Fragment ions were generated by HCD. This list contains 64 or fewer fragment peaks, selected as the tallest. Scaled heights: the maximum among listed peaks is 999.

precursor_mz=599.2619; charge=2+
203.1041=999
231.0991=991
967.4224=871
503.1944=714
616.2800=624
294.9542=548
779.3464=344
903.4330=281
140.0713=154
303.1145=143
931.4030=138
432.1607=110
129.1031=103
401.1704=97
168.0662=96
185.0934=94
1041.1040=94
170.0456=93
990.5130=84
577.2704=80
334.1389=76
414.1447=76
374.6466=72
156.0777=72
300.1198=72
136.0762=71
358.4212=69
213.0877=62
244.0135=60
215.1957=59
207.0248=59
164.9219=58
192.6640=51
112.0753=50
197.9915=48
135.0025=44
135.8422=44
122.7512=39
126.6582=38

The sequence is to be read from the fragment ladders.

Converting the precursor at m/z 599.2619 (2+) to neutral mass gives 1196.509 Da.

y series, read from the C-terminus, beginning at water plus a proton (19.018):
y1 156.0777: +137.0599 = H
y2 303.1145: +147.0368 = M(+15.99)
y3 432.1607: +129.0462 = E
y4 503.1944: +71.0337 = A
y5 616.2800: +113.0856 = L/I
y6 779.3464: +163.0664 = Y
y8 967.4224: +188.0760 = a mass that would fit G + M, or S + T
Beyond the last y ion, up to the whole peptide (MH+): 230.09 = a mass that would fit E + T, or M + V

Partial sequence: {230.09}{188.0760}YLAEM[Oxidation]H. L = Leu or Ile.

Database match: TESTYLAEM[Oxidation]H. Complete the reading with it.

230.09: TE, 230.090 by calculation
188.0760: ST, 188.080 by calculation
The peptide's calculated mass is 1196.502 Da.

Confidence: secure
Assignments:
203.1041  a2
231.0991  b2
967.4224  y8
503.1944  y4
616.2800  y5
779.3464  y6
303.1145  y2
432.1607  y3
401.1704  b4-H2O
414.1447  y3-H2O
156.0777  y1
300.1198  b3-H2O
136.0762  immonium Y
213.0877  b2-H2O